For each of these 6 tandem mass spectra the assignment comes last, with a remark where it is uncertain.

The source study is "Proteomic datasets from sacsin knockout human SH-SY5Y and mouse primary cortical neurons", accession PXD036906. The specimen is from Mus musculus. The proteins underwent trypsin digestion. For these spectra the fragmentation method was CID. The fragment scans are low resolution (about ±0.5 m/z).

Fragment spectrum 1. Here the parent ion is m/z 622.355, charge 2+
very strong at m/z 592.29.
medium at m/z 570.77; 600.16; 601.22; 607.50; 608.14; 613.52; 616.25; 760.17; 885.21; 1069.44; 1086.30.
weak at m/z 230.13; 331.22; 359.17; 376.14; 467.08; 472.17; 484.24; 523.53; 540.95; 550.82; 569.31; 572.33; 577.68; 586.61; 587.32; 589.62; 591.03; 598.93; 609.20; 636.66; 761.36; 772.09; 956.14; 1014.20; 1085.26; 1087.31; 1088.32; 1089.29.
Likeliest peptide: (tmt)-ELQC(cam)PVLR
Reliability: 0.80
Close rivals: none found
Labelled peaks: a1 331.22, b1 359.17, b2 472.17, y4 484.24, a3 572.33, b3 600.16, b4 760.17, b4 iso1 761.36, y6 772.09, y7 885.21, b6 956.14, b7 1069.44

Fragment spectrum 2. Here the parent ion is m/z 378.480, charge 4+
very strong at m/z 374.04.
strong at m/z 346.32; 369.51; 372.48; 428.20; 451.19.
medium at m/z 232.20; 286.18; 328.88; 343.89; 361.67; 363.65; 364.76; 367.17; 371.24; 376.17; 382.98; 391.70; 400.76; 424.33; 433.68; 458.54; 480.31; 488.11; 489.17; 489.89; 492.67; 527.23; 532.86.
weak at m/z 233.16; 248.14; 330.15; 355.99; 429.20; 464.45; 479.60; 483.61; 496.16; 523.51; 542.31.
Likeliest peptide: no confident match

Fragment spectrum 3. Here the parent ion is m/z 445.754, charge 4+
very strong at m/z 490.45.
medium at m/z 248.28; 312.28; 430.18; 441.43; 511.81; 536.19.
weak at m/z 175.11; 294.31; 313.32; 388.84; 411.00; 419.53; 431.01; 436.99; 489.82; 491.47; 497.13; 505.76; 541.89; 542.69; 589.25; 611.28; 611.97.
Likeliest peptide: unassigned

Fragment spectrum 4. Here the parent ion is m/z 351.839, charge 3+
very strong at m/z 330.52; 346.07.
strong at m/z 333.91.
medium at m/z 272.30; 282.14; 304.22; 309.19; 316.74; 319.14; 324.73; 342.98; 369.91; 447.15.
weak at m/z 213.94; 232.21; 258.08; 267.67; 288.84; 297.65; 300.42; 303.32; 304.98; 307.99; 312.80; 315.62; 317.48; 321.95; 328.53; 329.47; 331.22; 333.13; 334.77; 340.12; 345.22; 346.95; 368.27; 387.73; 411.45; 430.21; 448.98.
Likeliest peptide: unknown

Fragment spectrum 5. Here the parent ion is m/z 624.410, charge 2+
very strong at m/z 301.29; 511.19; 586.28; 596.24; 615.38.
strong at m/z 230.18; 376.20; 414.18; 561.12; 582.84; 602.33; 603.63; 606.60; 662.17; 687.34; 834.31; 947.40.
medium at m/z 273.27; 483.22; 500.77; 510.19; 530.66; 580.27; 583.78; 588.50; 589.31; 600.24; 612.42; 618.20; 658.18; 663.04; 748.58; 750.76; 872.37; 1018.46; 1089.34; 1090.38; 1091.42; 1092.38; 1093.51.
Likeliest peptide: unassigned

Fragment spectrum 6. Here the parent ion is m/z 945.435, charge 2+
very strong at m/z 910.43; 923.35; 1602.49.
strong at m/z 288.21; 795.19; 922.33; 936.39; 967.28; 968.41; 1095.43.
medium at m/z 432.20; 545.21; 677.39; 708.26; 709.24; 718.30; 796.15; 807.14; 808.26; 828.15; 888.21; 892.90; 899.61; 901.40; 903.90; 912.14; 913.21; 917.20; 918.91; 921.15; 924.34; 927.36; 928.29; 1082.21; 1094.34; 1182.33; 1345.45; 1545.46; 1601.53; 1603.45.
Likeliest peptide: no peptide assigned